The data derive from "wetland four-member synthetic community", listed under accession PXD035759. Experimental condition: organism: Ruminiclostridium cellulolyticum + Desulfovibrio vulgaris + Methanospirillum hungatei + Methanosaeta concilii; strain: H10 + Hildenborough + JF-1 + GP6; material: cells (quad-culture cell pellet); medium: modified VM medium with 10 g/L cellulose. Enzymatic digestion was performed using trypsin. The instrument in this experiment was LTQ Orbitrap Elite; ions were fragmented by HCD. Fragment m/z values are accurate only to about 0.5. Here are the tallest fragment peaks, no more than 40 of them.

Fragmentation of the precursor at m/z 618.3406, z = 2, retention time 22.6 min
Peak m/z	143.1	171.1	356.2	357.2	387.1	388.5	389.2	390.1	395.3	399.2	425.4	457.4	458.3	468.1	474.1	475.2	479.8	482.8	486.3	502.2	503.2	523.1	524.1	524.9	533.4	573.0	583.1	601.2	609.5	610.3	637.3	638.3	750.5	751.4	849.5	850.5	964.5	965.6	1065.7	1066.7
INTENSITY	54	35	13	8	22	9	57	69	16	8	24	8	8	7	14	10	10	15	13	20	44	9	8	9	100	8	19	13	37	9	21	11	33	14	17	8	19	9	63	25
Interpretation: AVTDVLNKGYR (0.99)
Chemical formula: C54H90N16O17
Intensity explained: 63%
Bond coverage: 7 of 10
Taxon: Ruminiclostridium cellulolyticum
Measured neutral mass: 1234.667 Da
Fragment matches:
395.3 y(3) +GYR
637.3 y(5) +NK
750.5 y(6) +L
849.5 y(7) +V
425.4 y(7)²⁺
964.5 y(8) +D
482.8 y(8)²⁺
1065.7 y(9) +T
533.4 y(9)²⁺
583.1 y(10)²⁺ +V
171.1 b(2) +AV
387.1 b(4) +TD
486.3 b(5) +V
468.1 b(5)-H2O
143.1 a(2)
609.5 precursor-H2O²⁺
638.3 y(5) isotope
751.4 y(6) isotope
850.5 y(7) isotope
965.6 y(8) isotope
1066.7 y(9) isotope